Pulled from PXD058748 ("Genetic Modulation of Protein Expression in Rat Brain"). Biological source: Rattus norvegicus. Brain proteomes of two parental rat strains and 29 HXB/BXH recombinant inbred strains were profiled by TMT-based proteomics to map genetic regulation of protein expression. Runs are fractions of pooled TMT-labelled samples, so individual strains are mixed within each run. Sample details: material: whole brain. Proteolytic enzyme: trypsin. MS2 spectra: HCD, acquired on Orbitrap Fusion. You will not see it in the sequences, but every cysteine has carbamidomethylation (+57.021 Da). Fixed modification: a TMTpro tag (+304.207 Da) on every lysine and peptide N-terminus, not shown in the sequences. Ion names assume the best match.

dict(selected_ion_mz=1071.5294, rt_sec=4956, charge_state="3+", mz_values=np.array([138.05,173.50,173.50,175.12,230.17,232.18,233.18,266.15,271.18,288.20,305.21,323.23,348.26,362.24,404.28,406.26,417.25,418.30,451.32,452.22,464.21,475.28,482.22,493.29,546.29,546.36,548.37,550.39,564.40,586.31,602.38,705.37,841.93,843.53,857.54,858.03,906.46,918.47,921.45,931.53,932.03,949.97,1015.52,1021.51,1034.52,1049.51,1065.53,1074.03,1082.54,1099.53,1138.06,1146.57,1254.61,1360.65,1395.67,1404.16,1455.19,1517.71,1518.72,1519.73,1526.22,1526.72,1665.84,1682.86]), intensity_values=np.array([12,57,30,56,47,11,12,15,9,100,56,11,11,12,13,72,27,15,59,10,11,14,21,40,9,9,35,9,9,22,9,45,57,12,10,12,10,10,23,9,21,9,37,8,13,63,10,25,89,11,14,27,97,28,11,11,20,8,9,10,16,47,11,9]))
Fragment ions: y(1) +R at 175.12, y(2) +I at 288.20, y(3) +E at 417.25, y(4) +E at 546.29, y(7) +WSV at 918.47, y(8) +P at 1015.52, y(9)++ +R at 586.31, y(13) at 1682.86, y(13)++ at 841.93, y(14)++ +E at 906.46, y(15)++ +S at 949.97, y(18)++ +PPA at 1082.54, y(21)++ +SEQ at 1254.61, y(23)++ +PD at 1360.65, y(24)++ +S at 1404.16, b(1) +T at 406.26, b(2) +S at 493.29, b(4) +PD at 705.37, b(6) +SE at 921.45, b(7) +Q at 1049.51, b(17)++ at 1099.53, b(24)++ at 1519.73, y(2)-NH3 at 271.18, y(13)-NH3 at 1665.84, y(18)-NH3++ at 1074.03, y(19)-NH3++ at 1138.06, b(2)-H2O at 475.28, a(7) at 1021.51, prec-H2O+++ at 1065.53, internal PPA at 266.15, internal PPASE at 482.22, tag ion at 305.21
Top hit: TSPDSEQPPASEPVWERPWSVEEIR - 99%
PTMs: only the fixed ones; Precursor error: -2.6 ppm; Bonds covered: 15 of 24; Neutral mass: 3211.566 Da